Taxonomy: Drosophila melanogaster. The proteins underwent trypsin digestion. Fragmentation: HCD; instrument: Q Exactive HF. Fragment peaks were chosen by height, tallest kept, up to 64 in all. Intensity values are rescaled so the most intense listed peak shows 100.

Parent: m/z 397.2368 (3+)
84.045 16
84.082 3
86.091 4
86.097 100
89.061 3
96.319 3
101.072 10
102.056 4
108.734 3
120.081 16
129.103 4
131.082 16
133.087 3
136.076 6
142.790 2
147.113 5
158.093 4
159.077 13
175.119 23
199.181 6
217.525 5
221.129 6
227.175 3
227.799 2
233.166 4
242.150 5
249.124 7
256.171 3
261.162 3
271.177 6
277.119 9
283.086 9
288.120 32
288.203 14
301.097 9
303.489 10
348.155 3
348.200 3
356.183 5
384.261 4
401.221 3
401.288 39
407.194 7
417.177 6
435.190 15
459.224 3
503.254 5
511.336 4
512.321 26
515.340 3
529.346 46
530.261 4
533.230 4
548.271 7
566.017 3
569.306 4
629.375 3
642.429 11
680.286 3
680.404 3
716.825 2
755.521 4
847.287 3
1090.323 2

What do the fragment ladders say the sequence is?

The neutral mass of the precursor (m/z 397.2368, 3+) is 1188.689 Da.

y series read C-terminus first; origin at water plus a proton (19.018):
y1 175.119: +156.101 = R
y2 288.203: +113.084 = L/I
y3 401.288: +113.085 = L/I
y4 529.346: +128.058 = Q
y5 642.429: +113.083 = L/I
y6 755.521: +113.092 = L/I
Gap between the last y ion and the whole peptide (MH+): 434.17 = an open gap

From a start of one proton (1.007), the b ions read from the N-terminal end:
b2 159.077: +158.070 = tentatively A + S, or G + T, order unknown
b3 288.120: +129.043 = E
b4 435.190: +147.070 = F
b5 548.271: +113.081 = L/I

These singly charged ions give only part of the sequence: [gap 158.070]EFLLQLLR. L is written for L/I.

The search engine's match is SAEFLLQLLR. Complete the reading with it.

158.070 = SA (calculated 158.069)
The peptide's calculated mass is 1188.687 Da.

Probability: 99%
Peak annotations: 84.05 imm(E-H2O); 86.10 imm(L/I); 101.07 imm(Q); 102.06 imm(E); 120.08 imm(F); 131.08 a2; 158.09 y1-NH3; 159.08 b2; 175.12 y1; 199.18 internal-LL-CO; 227.18 internal-LL; 233.17 internal-FL-CO; 242.15 internal-LQ; 249.12 internal-EF-CO; 261.16 internal-FL; 271.18 y2-NH3; 277.12 internal-EF; 288.12 b3; 288.20 y2; 348.16 internal-AEF; 384.26 y3-NH3; 401.29 y3; 407.19 a4; 417.18 b4-H2O; 435.19 b4; 511.34 y4-H2O; 512.32 y4-NH3; 529.35 y4; 530.26 b5-H2O; 548.27 b5; 642.43 y5; 755.52 y6